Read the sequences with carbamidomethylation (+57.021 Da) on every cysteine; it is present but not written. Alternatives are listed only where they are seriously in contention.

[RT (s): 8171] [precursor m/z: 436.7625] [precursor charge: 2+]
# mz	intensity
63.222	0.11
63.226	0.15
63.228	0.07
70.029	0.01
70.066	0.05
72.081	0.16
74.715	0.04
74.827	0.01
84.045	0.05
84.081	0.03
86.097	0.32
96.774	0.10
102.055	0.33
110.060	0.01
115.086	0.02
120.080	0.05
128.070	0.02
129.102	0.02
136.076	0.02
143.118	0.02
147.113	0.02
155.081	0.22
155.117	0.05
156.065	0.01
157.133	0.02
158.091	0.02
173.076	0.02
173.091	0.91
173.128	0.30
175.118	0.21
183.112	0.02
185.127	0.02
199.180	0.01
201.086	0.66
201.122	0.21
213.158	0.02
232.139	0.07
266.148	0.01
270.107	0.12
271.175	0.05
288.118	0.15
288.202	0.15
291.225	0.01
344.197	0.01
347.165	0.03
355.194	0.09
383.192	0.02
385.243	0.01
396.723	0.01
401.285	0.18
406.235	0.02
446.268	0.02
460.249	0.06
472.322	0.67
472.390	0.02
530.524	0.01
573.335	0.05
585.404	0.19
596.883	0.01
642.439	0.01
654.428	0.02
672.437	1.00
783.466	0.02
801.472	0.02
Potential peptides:
1. AESLALLR (secure, 99%)
Modifications: none
Elemental formula: C38H69N11O12
Mass error: -2.6 ppm
Explained intensity: 77%
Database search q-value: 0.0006
Residues whose order the peaks leave open: none
Identified fragments:
672.437	y6
173.091	a2
472.322	y4
201.086	b2
102.055	immonium E
86.097	immonium L/I
173.128	int(SL-CO)
175.118	y1
201.122	int(SL)
585.404	y5
401.285	y3
288.118	b3
288.202	y2
270.107	b3-H2O
271.175	y2-NH3
84.045	immonium E-H2O
383.192	b4-H2O
654.428	y6-H2O
185.127	int(LA)
783.466	y7-H2O
158.091	y1-NH3
801.472	y7
157.133	int(LA-CO)
183.112	int(SL-H2O)
385.243	int(SLAL)

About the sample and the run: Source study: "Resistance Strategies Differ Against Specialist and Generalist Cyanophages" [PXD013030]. Conditions of this sample: organism: Synechococcus; treatment: cyanophage infection. Protease: trypsin. How were the spectra acquired? On Q Exactive, using HCD.